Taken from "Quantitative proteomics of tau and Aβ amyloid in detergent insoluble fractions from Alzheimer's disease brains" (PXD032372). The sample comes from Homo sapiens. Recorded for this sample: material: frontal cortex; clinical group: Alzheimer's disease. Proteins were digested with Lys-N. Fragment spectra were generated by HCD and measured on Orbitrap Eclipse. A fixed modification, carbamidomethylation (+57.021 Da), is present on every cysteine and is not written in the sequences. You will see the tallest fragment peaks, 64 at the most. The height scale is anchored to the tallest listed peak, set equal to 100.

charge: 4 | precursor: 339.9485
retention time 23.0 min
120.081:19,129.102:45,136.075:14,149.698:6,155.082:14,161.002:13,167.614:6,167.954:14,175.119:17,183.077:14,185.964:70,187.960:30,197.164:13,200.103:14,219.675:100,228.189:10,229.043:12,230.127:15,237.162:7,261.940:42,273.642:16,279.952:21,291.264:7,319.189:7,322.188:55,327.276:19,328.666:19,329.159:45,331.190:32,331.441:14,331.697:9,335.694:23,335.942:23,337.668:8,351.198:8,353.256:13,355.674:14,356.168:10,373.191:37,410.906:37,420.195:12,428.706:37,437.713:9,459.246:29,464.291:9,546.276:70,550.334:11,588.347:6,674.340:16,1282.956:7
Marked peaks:
  175.119 y1 +R
  322.188 y2 +F
  459.246 y3 +H
  230.127 y3++
  546.276 y4 +S
  273.642 y4++
  674.340 y5 +Q
  337.668 y5++
  373.191 y6++ +A
  437.713 y7++ +E
  129.102 b2++ +KK
  328.666 y5-H2O++
  329.159 y5-NH3++
  428.706 y7-H2O++
  353.256 b3-NH3
  335.694 p-NH3++++
  200.103 int(AQ)
  120.081 imm. F
  335.942 p-NH3++++ 13C
Sequence: KKLLEAQSHFR
Chance of being right: 99%
PTMs: none
Elemental formula: C61H101N19O16
Calculated mass: 1355.7674 Da
Explained intensity: 46%
Backbone bonds with an ion: 8 of 10
Measured neutral mass: 1355.765 Da
Order not shown by the fragments: none